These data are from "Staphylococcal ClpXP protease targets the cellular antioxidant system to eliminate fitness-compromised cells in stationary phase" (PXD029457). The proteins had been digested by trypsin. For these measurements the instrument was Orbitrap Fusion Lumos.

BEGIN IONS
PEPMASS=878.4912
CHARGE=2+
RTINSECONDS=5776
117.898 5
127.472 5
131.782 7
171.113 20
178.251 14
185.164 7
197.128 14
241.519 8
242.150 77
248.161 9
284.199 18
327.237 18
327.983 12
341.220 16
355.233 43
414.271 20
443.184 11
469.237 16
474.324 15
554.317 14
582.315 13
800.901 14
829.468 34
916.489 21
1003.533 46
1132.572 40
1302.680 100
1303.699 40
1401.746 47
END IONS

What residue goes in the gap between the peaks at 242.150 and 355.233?
Measured gap 113.083 versus residue mass 113.084: a match to leucine or isoleucine (L/I).

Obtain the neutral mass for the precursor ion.
1754.968 Da = 2 × (m/z − 1.00728).

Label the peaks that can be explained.
  1302.680 y12
  242.150 b3
  1401.746 y13
  1003.533 y9
  355.233 b4
  1132.572 y10
  829.468 y7
  916.489 y8
  171.113 int. AV
  327.237 a4
  284.199 int. AVI
  474.324 y4
  582.315 int. PEELI
  248.161 y2

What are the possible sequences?
AAVIVGLESSPEELITK
Match confidence: very high, 99%
Next best: nothing close

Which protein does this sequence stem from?
Homoserine dehydrogenase (QU38_13000, A0AA40MI64), residues 396 to 412 (not unique: other genes encoding it, 9).

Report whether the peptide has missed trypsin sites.
No missed cleavages.

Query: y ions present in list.
y2, y4, y7, y8, y9, y10, y12 and y13.

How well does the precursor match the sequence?
The m/z should be 878.4906 in theory, so the error is +0.7 ppm.